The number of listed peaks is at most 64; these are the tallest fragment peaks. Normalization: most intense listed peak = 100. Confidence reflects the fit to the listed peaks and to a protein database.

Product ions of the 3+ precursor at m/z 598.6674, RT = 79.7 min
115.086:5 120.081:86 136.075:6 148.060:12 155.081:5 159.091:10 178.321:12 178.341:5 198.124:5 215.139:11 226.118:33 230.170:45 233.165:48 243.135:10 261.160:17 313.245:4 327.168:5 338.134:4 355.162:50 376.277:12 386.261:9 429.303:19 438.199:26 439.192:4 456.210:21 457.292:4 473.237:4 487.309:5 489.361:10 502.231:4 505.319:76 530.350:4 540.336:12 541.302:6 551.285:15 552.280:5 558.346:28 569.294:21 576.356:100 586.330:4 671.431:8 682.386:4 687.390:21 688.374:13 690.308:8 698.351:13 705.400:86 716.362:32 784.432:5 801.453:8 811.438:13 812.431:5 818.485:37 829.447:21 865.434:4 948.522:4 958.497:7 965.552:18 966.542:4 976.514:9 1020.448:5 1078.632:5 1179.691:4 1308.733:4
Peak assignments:
576.356: y3
120.081: immonium F
705.400: y4
505.319: y2
355.162: internal PQE
233.165: a2
230.170: intact tag
818.485: y5
226.118: internal PQ
716.362: b6
558.346: y3-18
456.210: internal PQET
829.447: b7
687.390: y4-18
569.294: internal PQETL
429.303: internal AK(tmt)
965.552: y6
261.160: b2
688.374: y4-17
698.351: b6-18
811.438: b7-18
148.060: y1
215.139: internal TL
243.135: internal LE
976.514: b8
801.453: y5-17
671.431: internal LEAK(tmt)
958.497: b8-18
198.124: internal PQ-28
487.309: y2-18
1078.632: y7
1179.691: y8
948.522: y6-17
502.231: internal FPQE
1308.733: y9
Top candidate: LFPQETLFLEAK(tmt)E 0.99
Modifications: a TMT 6/10/11-plex tag on K12
Theoretical neutral mass: 1792.9814 Da
Precursor error: -0.6 ppm
Matched intensity: 81%
Backbone bonds with an ion: 10 of 12
Source protein: FAS-associated factor 1 (FAF1, Q9UNN5)
Location: 638-650
Organism: Homo sapiens

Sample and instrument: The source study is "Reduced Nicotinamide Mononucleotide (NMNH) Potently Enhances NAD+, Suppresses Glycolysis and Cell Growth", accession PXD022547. Species: Homo sapiens. The sample: material: cultured cells. The proteins had been digested by trypsin. For these measurements the instrument was Orbitrap Fusion Lumos and fragmentation was done by HCD.